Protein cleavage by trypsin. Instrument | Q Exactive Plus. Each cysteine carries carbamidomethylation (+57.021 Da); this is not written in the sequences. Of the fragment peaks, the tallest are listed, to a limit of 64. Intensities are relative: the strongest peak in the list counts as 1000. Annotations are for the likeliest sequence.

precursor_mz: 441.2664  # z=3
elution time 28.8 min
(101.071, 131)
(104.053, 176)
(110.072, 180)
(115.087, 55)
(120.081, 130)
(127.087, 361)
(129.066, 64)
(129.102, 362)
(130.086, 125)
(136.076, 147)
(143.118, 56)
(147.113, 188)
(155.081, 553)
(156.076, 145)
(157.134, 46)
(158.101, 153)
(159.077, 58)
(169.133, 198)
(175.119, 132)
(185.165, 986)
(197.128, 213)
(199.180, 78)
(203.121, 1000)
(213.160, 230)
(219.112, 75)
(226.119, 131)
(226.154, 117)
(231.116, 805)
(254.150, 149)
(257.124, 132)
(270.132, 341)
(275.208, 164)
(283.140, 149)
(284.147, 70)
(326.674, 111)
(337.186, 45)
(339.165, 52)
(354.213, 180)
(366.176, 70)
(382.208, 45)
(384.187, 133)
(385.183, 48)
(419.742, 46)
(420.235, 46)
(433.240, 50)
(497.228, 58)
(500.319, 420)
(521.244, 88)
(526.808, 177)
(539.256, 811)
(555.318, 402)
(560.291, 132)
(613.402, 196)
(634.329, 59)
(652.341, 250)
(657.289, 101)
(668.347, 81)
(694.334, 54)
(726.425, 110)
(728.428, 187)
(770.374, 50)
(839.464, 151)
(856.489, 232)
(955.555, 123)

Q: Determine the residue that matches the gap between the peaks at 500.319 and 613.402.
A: The interval measures 113.083 and matches leucine or isoleucine (L/I), residue mass 113.084.

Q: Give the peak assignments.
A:
147.113 y1
275.208 y2
500.319 y4
613.402 y5
728.428 y6
856.489 y7
955.555 y8
526.808 y9++
555.318 y10++
213.160 b2
129.102 y1-H2O
130.086 y1-NH3
839.464 y7-NH3
419.742 y7-H2O++
420.235 y7-NH3++
185.165 a2
254.150 int(VGP)
354.213 int(PQK)
382.208 int(GPVQ)
101.071 imm. Q

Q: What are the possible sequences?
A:
1) LVGPVQDLPQKK - near certain, 99%

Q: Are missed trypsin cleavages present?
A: 1, after K11.

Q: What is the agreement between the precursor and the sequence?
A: We calculate m/z 441.2661, so the error is +0.6 ppm.